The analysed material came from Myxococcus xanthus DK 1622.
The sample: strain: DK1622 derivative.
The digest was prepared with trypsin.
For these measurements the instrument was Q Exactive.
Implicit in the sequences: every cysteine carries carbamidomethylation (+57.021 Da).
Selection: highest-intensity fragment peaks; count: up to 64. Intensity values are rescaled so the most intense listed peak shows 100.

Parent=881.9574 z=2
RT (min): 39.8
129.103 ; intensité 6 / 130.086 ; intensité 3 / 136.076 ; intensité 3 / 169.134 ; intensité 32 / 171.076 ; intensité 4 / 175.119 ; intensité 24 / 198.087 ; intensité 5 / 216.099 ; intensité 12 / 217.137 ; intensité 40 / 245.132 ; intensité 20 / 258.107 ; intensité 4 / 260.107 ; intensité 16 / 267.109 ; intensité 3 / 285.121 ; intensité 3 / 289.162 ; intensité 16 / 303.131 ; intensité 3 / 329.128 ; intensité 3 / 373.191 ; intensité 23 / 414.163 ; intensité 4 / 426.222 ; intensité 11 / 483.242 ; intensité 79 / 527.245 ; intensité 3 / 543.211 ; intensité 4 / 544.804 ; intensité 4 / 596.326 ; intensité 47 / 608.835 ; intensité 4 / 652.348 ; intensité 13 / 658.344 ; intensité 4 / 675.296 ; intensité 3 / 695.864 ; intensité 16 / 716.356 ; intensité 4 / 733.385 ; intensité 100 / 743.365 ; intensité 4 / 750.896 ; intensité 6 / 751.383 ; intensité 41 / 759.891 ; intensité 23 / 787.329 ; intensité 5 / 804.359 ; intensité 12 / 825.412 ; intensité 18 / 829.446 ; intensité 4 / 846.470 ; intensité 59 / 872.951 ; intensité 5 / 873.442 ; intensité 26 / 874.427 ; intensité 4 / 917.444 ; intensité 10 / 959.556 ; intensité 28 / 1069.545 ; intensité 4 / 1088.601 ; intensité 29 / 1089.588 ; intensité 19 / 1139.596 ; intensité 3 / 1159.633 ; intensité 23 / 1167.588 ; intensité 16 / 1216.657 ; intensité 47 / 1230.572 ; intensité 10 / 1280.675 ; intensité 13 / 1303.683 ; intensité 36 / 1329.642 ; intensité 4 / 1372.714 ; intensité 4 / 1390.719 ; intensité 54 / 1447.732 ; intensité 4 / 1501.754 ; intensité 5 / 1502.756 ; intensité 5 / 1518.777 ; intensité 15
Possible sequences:
* LMQSSGAEIIHLGHNR | confident
PTMs: none
Chemical formula: C74H123N25O23S
Monoisotopic mass: 1761.8944 Da
Mass error: +3.3 ppm
Share of listed intensity explained: 89%
Backbone bonds with an ion: 15 of 15
Source protein: Fused isobutyryl-CoA mutase (icmF, Q1DA41)
Organism: Myxococcus xanthus
Observed mass: 1761.900 Da
Interpreted peaks: 175.119 y1, 198.087 int(QS-H2O), 216.099 int(QS), 217.137 a2, 245.132 b2, 258.107 int(GAE), 260.107 int(MQ), 285.121 int(QSS-H2O), 289.162 y2, 303.131 int(QSS), 373.191 b3, 426.222 y3, 483.242 y4, 544.804 y9++, 596.326 y5, 608.835 y11++, 652.348 y12++, 695.864 y13++, 716.356 y6-NH3, 733.385 y6, 750.896 y14-H2O++, 751.383 y14-NH3++, 759.891 y14++, 787.329 b8-NH3, 804.359 b8, 825.412 y15++, 829.446 y7-NH3, 846.470 y7, 872.951 precursor-H2O++, 873.442 precursor-NH3++, 917.444 b9, 959.556 y8, 1088.601 y9, 1139.596 a11, 1159.633 y10, 1167.588 b11, 1216.657 y11, 1280.675 b12, 1303.683 y12, 1372.714 y13-H2O, 1390.719 y13, 1501.754 y14-NH3, 1502.756 y14-NH3 isotope, 1518.777 y14